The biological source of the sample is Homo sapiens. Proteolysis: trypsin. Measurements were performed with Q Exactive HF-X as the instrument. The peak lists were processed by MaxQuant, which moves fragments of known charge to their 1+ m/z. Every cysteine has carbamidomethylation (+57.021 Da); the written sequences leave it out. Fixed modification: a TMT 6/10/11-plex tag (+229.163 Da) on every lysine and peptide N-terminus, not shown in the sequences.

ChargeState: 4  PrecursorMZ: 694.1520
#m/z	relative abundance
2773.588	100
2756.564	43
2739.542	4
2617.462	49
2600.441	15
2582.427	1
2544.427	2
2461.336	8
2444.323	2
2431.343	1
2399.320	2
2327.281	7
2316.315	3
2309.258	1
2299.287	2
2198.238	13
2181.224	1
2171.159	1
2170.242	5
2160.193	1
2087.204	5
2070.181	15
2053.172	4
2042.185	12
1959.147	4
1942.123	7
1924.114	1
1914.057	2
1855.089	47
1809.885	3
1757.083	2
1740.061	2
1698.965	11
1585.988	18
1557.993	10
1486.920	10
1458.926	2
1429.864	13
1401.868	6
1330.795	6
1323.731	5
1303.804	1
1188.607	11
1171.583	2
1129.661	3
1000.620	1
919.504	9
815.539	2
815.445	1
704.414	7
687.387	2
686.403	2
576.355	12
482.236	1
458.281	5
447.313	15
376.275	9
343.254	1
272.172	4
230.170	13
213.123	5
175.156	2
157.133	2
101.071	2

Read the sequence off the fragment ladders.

The precursor at m/z 694.1520, charge 4+, has a neutral mass of 2772.579 Da.

From a start of water plus a proton (19.018), the y ions read from the C-terminal end:
y1 376.275: +357.257 = K(+229.16)
y2 447.313: +71.038 = A
y3 576.355: +129.042 = E
y4 704.414: +128.059 = Q
y6 919.504: +215.090 = perhaps N + T, or Q + S (order unknown)
y? 1188.607: +269.103 = a gap (residues unknown)
y? 2316.315: +1127.708 = a gap (residues unknown)
y? 2431.343: +115.028 = D
Difference between MH+ and the last y ion: 342.24 = L/I with the terminal +229.16

Take a proton (1.007) as the start and read the b series from the N-terminus:
b1 343.254: +342.247 = L/I with the terminal +229.16
b2 458.281: +115.027 = D
b3 815.539: +357.258 = K(+229.16)
b5 1000.620: +185.081 = perhaps A + N, or G + Q (order unknown)
b6 1129.661: +129.041 = E
b7 1486.920: +357.259 = K(+229.16)
b8 1585.988: +99.068 = V
b10 1740.061: +154.073 = perhaps G + P (order unknown)
b11 1855.089: +115.028 = D
b12 1942.123: +87.034 = S
b13 2070.181: +128.058 = Q
b14 2198.238: +128.057 = Q
b15 2327.281: +129.043 = E
Subtracting water and the last b ion from MH+: 428.29 = perhaps A + K(+229.16) (order unknown)

These singly charged ions give only part of the sequence: LDK<gap 185.081>EKV<gap 154.073>DSQQEAK. Each L may be isoleucine.

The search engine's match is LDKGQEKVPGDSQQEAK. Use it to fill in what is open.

The gap of 185.081 is GQ, calculated 185.080.
The gap of 154.073 is PG, calculated 154.074.
The whole peptide comes to 2772.579 Da, against 2772.579 measured.

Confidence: confident, 99%
Matched peaks: 376.275: y1, 447.313: y2, 576.355: y3, 704.414: y4, 919.504: y6, 1188.607: y9, 2316.315: y15, 2431.343: y16, 343.254: b1, 458.281: b2, 815.539: b3, 1000.620: b5, 1129.661: b6, 1486.920: b7, 1585.988: b8, 1740.061: b10, 1855.089: b11, 1942.123: b12, 2070.181: b13, 2198.238: b14, 2327.281: b15, 686.403: y4-H2O, 687.387: y4-NH3, 815.445: y5-NH3, 1171.583: y9-NH3, 2299.287: y15-NH3, 1924.114: b12-H2O, 2181.224: b14-NH3, 2309.258: b15-H2O, 1458.926: a7, 1557.993: a8, 2042.185: a13, 2170.242: a14, 2773.588: parent, 101.071: imm Q, 230.170: intact tag